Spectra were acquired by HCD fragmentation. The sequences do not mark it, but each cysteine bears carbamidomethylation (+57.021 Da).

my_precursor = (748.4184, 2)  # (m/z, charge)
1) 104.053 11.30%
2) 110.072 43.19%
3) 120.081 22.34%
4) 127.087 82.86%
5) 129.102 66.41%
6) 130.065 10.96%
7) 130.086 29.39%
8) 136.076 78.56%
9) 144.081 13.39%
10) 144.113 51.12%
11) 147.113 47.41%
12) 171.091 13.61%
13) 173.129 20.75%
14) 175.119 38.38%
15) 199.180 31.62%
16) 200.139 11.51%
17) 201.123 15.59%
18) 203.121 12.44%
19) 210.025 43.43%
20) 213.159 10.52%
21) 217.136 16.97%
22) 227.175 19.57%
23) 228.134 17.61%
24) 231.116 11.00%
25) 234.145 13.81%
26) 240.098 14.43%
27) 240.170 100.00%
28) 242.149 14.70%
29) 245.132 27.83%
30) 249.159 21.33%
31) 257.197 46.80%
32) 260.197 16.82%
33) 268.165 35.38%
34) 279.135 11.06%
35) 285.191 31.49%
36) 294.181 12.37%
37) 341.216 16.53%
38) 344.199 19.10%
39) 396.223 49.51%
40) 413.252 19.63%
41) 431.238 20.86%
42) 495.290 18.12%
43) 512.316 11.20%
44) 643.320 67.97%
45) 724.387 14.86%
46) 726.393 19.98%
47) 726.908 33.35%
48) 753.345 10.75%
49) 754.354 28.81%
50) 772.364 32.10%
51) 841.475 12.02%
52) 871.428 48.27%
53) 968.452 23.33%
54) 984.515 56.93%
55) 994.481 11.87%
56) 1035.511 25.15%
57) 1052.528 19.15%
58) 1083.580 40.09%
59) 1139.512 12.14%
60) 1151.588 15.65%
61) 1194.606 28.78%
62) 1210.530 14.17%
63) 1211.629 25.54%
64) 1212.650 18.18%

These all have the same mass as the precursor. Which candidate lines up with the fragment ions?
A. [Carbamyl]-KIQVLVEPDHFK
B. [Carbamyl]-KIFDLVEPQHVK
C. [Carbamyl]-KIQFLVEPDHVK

Which one? A, [Carbamyl]-KIQVLVEPDHFK. The b and y ions that match come to 12 for A, 3 for B and 5 for C.

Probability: 95%
Explained peaks: 110.072 imm. H | 120.081 imm. F | 129.102 y1-H2O | 130.086 y1-NH3 | 144.113 a1 | 147.113 y1 | 200.139 int(QV-CO) | 213.159 int(VL) | 228.134 int(QV) | 242.149 int(IQ) | 257.197 a2 | 268.165 b2-NH3 | 285.191 b2 | 294.181 y2 | 341.216 int(IQV) | 396.223 b3-NH3 | 413.252 b3 | 431.238 y3 | 495.290 b4-NH3 | 512.316 b4 | 643.320 y5 | 754.354 y6-H2O | 772.364 y6 | 871.428 y7 | 984.515 y8 | 1083.580 y9 | 1194.606 y10-NH3 | 1211.629 y10